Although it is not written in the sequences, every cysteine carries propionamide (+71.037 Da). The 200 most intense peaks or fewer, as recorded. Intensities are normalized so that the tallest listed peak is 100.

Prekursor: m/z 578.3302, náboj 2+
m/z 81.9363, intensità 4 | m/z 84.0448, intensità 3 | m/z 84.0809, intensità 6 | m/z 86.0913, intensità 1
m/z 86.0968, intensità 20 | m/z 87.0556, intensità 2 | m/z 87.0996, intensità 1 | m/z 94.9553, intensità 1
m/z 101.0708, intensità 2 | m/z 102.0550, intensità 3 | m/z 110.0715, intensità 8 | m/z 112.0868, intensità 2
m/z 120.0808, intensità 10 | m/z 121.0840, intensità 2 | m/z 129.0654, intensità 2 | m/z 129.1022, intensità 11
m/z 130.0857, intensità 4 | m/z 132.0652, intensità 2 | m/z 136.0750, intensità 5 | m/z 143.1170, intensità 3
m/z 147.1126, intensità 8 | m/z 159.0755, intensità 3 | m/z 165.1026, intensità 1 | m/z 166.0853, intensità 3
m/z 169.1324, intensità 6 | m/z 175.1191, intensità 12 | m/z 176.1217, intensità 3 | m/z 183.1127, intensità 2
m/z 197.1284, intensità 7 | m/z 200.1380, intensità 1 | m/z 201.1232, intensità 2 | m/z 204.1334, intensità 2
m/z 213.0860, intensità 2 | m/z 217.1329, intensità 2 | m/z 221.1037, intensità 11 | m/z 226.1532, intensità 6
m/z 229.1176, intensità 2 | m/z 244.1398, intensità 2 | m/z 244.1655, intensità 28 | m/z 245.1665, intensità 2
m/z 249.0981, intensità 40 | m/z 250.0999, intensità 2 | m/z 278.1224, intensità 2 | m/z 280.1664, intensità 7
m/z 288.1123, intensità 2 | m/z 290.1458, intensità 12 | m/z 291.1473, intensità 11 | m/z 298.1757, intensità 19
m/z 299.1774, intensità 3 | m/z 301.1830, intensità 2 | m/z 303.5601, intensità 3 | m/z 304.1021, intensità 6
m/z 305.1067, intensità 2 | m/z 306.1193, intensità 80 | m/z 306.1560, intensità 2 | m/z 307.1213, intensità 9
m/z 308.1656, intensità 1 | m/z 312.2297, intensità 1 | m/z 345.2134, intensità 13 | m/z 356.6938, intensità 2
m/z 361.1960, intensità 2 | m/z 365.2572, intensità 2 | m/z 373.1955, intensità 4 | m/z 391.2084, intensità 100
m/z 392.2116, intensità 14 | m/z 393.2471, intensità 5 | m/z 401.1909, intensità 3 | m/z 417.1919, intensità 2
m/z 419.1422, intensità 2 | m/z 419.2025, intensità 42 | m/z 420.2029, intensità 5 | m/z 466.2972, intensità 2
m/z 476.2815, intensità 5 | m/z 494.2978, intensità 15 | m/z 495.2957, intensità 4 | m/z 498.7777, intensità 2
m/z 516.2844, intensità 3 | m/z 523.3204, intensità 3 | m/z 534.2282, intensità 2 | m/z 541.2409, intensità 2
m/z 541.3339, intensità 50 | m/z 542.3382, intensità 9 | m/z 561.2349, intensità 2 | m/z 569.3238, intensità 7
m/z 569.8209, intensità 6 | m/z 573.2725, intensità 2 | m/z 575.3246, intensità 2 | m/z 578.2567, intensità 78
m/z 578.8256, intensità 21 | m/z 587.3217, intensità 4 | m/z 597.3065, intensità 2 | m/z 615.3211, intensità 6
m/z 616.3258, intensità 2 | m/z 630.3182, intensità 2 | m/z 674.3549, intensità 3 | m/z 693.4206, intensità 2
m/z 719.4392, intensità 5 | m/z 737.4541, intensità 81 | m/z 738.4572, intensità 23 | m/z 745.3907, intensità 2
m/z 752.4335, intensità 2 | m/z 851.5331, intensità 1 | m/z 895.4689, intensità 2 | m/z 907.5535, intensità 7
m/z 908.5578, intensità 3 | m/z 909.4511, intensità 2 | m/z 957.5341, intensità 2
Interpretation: [Gln->pyro-Glu]-QHGIPVPVTPK (99%)
Mods: cyclisation to pyroglutamate on the N-terminus
Precursor error: +0.9 ppm
Share of listed intensity explained: 72%
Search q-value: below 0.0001
Source protein: Argininosuccinate synthase (ASS1, P14568)
Observed mass: 1154.646 Da
Residues the ladder does not order: Q1-H2, P5-V6
Ion assignments: 84.0448 = a1; 84.0809 = Imm-K-NH3; 86.0968 = Imm-L/I; 87.0996 = Imm-L/I 13C; 101.0708 = Imm-Q; 110.0715 = Imm-H; 129.1022 = y1-H2O; 130.0857 = y1-NH3; 147.1126 = y1; 169.1324 = internal PV-CO; 183.1127 = internal VT-H2O; 197.1284 = internal PV; 201.1232 = internal VT; 221.1037 = a2; 226.1532 = y2-H2O; 244.1655 = y2; 245.1665 = y2 13C; 249.0981 = b2; 250.0999 = b2 13C; 278.1224 = a3; 280.1664 = internal PVT-H2O; 288.1123 = b3-H2O; 298.1757 = internal PVT; 299.1774 = internal PVT 13C; 306.1193 = b3; 307.1213 = b3 13C; 308.1656 = b6(2+); 345.2134 = y3; 356.6938 = b7(2+); 391.2084 = a4; 392.2116 = a4 13C; 393.2471 = internal PVPV; 401.1909 = b4-H2O; 419.2025 = b4; 420.2029 = b4 13C; 494.2978 = internal PVPVT; 523.3204 = y5-H2O; 541.3339 = y5; 542.3382 = y5 13C; 569.3238 = p-H2O(2+); 569.8209 = p-H2O(2+) 13C; 615.3211 = b6; 616.3258 = b6 13C; 719.4392 = y7-H2O; 737.4541 = y7; 738.4572 = y7 13C; 895.4689 = b9-NH3; 907.5535 = y9; 908.5578 = y9 13C
Likely also present: VVLVTGAGGGLGR/2 at m/z 578.34, with 175.1191 = y1; 312.2297 = b3; 516.2844 = y6; 587.3217 = y7; 745.3907 = y9

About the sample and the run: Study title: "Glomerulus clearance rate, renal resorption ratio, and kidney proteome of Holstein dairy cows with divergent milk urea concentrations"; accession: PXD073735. Material from Bos taurus was analysed. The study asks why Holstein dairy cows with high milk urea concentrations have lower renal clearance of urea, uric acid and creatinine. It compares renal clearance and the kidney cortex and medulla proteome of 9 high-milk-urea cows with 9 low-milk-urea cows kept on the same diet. Sample conditions: strain: German Holstein; material: kidney cortex and medulla; medium: total mixed ration, 15% crude protein. For digestion, trypsin was used. Note that the instrument was Q Exactive HF.